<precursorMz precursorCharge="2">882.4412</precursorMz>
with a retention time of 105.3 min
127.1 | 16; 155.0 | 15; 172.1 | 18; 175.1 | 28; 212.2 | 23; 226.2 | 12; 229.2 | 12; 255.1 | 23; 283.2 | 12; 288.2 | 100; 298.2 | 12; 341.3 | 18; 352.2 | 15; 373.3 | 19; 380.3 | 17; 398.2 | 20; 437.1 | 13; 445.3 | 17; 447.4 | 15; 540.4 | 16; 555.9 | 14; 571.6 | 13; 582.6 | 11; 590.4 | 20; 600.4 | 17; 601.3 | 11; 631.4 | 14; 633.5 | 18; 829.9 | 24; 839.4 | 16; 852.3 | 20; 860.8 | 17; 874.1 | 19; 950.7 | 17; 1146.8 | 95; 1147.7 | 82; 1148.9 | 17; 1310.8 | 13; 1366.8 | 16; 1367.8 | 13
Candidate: GPGADGYPVTFIWDIR (confidence 99%)
Modified residues: none
Monoisotopic mass: 1762.8679 Da
Mass error: -0.0 ppm
Bonds covered: 8 of 15
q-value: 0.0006
Organism: Fusarium oxysporum
Measured neutral mass: 1762.868 Da
Residues the ladder does not order: G1-P2, G6-Y7, P8-V9, T10-D14
Ion assignments: a2 127.1, b2 155.0, y1 175.1, b3 212.2, a4 255.1, b4 283.2, y2 288.2, b5-H2O 380.3, b5 398.2, b6-H2O 437.1, a7 590.4, b7-H2O 600.4, y7 950.7, y9 1146.8, y9 M+1 1147.7, y11 1366.8, y11 M+1 1367.8

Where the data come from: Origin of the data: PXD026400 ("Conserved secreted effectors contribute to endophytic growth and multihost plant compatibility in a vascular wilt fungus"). Organism of origin: Fusarium oxysporum f. sp. lycopersici 4287. Sample details: strain: 4287; extract: secreted proteins, 3 kDa cutoff concentrate, in-gel trypsin digest. Protease used: trypsin. Which instrument? LTQ Orbitrap Elite. Fragment m/z values are accurate only to about 0.5.